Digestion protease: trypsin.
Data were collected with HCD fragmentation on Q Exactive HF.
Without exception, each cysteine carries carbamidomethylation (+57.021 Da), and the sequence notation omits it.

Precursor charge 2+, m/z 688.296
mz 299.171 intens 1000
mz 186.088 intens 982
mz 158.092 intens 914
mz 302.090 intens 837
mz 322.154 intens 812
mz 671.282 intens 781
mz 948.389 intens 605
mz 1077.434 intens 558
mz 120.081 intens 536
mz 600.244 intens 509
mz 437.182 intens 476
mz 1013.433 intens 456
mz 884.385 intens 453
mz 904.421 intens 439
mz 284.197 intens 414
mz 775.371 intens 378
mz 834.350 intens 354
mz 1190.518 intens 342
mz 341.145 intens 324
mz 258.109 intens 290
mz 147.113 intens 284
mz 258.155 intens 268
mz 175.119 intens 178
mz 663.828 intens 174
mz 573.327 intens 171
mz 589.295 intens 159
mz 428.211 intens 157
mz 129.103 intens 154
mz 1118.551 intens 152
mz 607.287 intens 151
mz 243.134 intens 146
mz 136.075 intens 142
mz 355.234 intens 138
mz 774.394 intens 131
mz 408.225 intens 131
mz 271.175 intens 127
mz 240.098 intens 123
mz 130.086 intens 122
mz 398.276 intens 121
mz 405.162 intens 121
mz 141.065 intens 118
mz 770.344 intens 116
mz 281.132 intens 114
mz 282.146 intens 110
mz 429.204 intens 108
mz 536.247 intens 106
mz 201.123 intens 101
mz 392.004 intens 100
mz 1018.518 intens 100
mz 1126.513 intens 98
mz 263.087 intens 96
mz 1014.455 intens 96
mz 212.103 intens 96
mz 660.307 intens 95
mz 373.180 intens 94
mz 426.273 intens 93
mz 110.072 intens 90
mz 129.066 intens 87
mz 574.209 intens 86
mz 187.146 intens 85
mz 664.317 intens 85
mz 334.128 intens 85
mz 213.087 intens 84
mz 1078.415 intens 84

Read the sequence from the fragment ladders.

Precursor m/z 688.296 at 2+ works out to 1374.577 Da neutral mass.

With water plus a proton (19.018) as the starting point, the y ladder from the C-terminus reads:
y1 175.119: +156.101 = R
y2 322.154: +147.035 = M(+15.99)
y3 437.182: +115.028 = a mass that would fit D
y4 600.244: +163.062 = Y
y5 671.282: +71.038 = A
y6 834.350: +163.068 = Y
y7 948.389: +114.039 = N
y8 1077.434: +129.045 = E
y9 1190.518: +113.084 = L/I
Remaining mass between the last y ion and MH+: 185.07 = a gap (could be A + N, or G + Q, in either order)

b series read N-terminus first; origin at a proton (1.007):
b2 186.088: +185.081 = a gap (could be A + N, or G + Q, in either order)
b3 299.171: +113.083 = L/I
b4 428.211: +129.040 = E

From these steps alone: (185.081 Da)LENYAY(115.028 Da)M[Oxidation]R. Read L as L or I.

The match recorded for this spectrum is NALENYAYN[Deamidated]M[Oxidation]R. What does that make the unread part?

185.081: NA, 185.080 by calculation
115.028: N[Deamidated], 115.027 by calculation
Peptide mass: 1374.587 Da (calculated).

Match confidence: 0.99
Fragment matches:
imm(Y): 136.075
a2+: 158.092
y1+: 175.119
b2+: 186.088
internal LE: 243.134
y2-CH4SO+: 258.155
a3+: 271.175
b3-NH3+: 282.146
b3+: 299.171
y2+: 322.154
b4+: 428.211
y3+: 437.182
y4-CH4SO+: 536.247
y4+: 600.244
y5-CH4SO+: 607.287
y5+: 671.282
y6-CH4SO+: 770.344
y6+: 834.350
y7-CH4SO+: 884.385
y7+: 948.389
y8-CH4SO+: 1013.433
y8+: 1077.434
y9-CH4SO+: 1126.513
y9+: 1190.518